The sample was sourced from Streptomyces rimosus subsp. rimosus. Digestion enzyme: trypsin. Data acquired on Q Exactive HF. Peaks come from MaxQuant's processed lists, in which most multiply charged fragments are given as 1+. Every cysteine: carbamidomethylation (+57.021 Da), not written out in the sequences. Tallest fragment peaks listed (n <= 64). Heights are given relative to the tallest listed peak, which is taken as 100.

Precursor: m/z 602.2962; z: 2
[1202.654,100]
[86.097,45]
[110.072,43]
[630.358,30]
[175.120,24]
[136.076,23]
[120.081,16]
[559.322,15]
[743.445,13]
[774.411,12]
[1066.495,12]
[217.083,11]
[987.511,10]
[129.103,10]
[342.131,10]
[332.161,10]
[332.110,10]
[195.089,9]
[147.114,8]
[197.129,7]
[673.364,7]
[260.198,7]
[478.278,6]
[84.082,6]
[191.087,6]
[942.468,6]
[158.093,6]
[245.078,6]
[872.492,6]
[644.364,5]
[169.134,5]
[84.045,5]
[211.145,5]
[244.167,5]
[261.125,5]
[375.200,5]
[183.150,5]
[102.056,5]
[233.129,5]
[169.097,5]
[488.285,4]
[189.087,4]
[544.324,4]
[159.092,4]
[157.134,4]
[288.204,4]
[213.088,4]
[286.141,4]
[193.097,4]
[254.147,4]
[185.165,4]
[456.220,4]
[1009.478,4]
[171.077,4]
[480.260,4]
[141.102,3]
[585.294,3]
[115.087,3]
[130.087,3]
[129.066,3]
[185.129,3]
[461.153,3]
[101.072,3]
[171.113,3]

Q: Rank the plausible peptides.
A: TDDELAALAER
Est. probability: 99%

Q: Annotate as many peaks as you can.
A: {"84.05": "Imm-E-H2O", "86.10": "Imm-L/I", "102.06": "Imm-E", "158.09": "y1-NH3", "175.12": "y1", "189.09": "a2", "217.08": "b2", "332.11": "b3", "375.20": "y3", "461.15": "b4", "488.29": "y4", "559.32": "y5", "630.36": "y6", "743.45": "y7", "872.49": "y8", "987.51": "y9"}

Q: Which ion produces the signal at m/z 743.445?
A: The peak at m/z 743.445 is y7: the last 7 residues (LAALAER), charge 1+.